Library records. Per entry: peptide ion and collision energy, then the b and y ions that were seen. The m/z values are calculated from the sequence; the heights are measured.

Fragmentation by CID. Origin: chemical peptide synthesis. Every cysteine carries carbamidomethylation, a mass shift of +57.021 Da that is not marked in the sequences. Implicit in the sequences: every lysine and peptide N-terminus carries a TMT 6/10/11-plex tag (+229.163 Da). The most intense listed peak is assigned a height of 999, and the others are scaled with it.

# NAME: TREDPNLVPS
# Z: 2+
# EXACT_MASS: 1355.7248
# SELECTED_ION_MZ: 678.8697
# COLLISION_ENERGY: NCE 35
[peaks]
1) Peak: 203.103 / 40 "y2+"
2) Peak: 471.746 / 20 "b6++"
3) Peak: 513.764 / 50 "y9++"
4) Peak: 528.288 / 290 "b7++"
5) Peak: 577.822 / 999 "b8++"
6) Peak: 616.362 / 10 "b3+"
7) Peak: 626.351 / 120 "y6+"
8) Peak: 731.389 / 270 "b4+"
9) Peak: 1055.568 / 30 "b7+"
10) Peak: 1154.637 / 220 "b8+"

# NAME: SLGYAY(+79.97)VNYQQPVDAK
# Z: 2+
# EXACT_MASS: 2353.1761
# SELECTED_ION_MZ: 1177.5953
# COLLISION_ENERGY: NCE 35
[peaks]
1) Peak: 376.276 / 120 "y1+"
2) Peak: 430.286 / 80 "b2+"
3) Peak: 447.313 / 829 "y2+"
4) Peak: 487.308 / 130 "b3+"
5) Peak: 562.340 / 180 "y3+"
6) Peak: 650.371 / 220 "b4+"
7) Peak: 661.408 / 30 "y4+"
8) Peak: 721.408 / 200 "b5+"
9) Peak: 758.461 / 999 "y5+"
10) Peak: 886.520 / 170 "y6+"
11) Peak: 962.956 / 10 "y14++"
12) Peak: 964.438 / 260 "b6+"
13) Peak: 1014.578 / 120 "y7+"
14) Peak: 1019.498 / 20 "y15++"
15) Peak: 1063.506 / 290 "b7+"
16) Peak: 1291.684 / 320 "y9+"
17) Peak: 1340.613 / 170 "b9+"
18) Peak: 1390.753 / 160 "y10+"
19) Peak: 1468.671 / 270 "b10+"
20) Peak: 1596.730 / 509 "b11+"
21) Peak: 1633.782 / 70 "y11+"
22) Peak: 1704.820 / 90 "y12+"
23) Peak: 1792.851 / 70 "b13+"
24) Peak: 1867.883 / 30 "y13+"
25) Peak: 1907.878 / 360 "b14+"
26) Peak: 1924.904 / 60 "y14+"
27) Peak: 1978.915 / 70 "b15+"

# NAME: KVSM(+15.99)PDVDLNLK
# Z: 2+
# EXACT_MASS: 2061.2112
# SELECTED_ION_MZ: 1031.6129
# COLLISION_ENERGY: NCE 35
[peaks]
1) Peak: 376.276 / 200 "y1+"
2) Peak: 587.428 / 200 "b1+"
3) Peak: 716.487 / 999 "y4+"
4) Peak: 920.564 / 200 "b4+"
5) Peak: 930.582 / 599 "y6+"
6) Peak: 1132.644 / 400 "b6+"
7) Peak: 1142.662 / 400 "y8+"
8) Peak: 1346.739 / 599 "b8+"
9) Peak: 1475.798 / 200 "y11+"